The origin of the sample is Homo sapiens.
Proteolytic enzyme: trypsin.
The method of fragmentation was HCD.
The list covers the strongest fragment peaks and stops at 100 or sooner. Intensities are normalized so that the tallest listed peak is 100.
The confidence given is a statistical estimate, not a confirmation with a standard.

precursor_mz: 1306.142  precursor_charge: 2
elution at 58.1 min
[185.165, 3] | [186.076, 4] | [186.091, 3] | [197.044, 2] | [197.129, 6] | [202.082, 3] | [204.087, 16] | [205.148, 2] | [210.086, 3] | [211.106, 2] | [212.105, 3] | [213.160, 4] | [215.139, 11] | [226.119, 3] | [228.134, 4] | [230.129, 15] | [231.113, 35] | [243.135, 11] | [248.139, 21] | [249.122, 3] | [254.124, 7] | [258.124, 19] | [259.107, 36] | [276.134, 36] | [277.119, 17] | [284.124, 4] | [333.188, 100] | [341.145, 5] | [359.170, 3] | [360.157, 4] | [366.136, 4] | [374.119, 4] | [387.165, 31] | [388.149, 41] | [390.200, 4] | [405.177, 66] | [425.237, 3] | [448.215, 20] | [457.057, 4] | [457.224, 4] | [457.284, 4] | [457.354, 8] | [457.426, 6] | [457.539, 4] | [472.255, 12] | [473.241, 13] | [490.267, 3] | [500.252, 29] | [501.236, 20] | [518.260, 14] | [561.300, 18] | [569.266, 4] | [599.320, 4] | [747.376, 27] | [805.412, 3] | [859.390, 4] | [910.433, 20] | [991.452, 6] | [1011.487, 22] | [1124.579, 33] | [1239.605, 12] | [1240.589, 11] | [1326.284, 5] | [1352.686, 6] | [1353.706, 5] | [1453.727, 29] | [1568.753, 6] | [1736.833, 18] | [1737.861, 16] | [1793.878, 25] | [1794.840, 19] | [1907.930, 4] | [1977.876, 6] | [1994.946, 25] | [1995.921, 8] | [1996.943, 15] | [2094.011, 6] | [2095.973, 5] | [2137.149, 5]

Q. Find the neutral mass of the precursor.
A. In daltons, 2610.269, from (m/z − 1.00728) × 2.

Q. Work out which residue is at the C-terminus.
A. Arginine, R.

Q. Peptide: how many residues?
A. 23 residues in total.

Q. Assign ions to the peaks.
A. 333.188 [y3], 448.215 [y4], 561.300 [y5], 747.376 [y6], 910.433 [y7], 1011.487 [y8], 1124.579 [y9], 1239.605 [y10], 1352.686 [y11], 1453.727 [y12], 1568.753 [y13], 1736.833 [y15], 1793.878 [y16], 1907.930 [y17], 1994.946 [y18], 2094.011 [y19], 276.134 [b2], 405.177 [b3], 518.260 [b4], 258.124 [b2-H2O], 259.107 [b2-NH3], 387.165 [b3-H2O], 388.149 [b3-NH3], 500.252 [b4-H2O], 501.236 [b4-NH3], 599.320 [b5-H2O], 248.139 [a2], 490.267 [a4], 185.165 [int(IV-CO)], 197.129 [int(TL-H2O)], 202.082 [int(SN)], 213.160 [int(IV)], 215.139 [int(TL)], 226.119 [int(GPA)], 243.135 [int(EI)], 249.122 [int(FE-CO)], 277.119 [int(FE)], 284.124 [int(PAD)], 341.145 [int(GPAD)], 390.200 [int(FEI)]

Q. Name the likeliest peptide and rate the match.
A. QFEIVSNGPADTLDLTYWIDGTR
Estimated confidence: very strong